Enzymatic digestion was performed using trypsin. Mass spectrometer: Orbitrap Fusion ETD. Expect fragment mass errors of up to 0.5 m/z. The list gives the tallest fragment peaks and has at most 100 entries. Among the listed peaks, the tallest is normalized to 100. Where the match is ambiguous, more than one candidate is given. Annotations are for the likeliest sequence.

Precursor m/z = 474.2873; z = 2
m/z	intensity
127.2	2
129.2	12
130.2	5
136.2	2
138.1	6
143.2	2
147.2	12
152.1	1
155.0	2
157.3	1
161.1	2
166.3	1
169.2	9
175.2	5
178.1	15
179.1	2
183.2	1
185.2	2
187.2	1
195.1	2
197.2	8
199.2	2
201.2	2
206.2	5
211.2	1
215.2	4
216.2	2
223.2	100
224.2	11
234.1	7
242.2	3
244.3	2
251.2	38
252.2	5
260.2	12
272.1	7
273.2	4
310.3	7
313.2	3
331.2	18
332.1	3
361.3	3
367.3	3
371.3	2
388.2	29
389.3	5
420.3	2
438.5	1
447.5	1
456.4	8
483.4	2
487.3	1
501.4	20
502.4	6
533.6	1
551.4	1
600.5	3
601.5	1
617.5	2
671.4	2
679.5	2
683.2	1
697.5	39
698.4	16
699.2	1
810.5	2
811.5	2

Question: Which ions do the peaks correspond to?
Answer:
147.2  y(1) +K
331.2  y(3) +PS
388.2  y(4) +G
501.4  y(5) +I
600.5  y(6) +V
697.5  y(7) +P
251.2  b(2) +HI
129.2  y(1)-H2O
313.2  y(3)-H2O
242.2  y(5)-H2O++
223.2  a(2)
389.3  y(4) isotope
502.4  y(5) isotope
601.5  y(6) isotope
698.4  y(7) isotope

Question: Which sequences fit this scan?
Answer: HIPVIGPSK
Chance of being right: 99%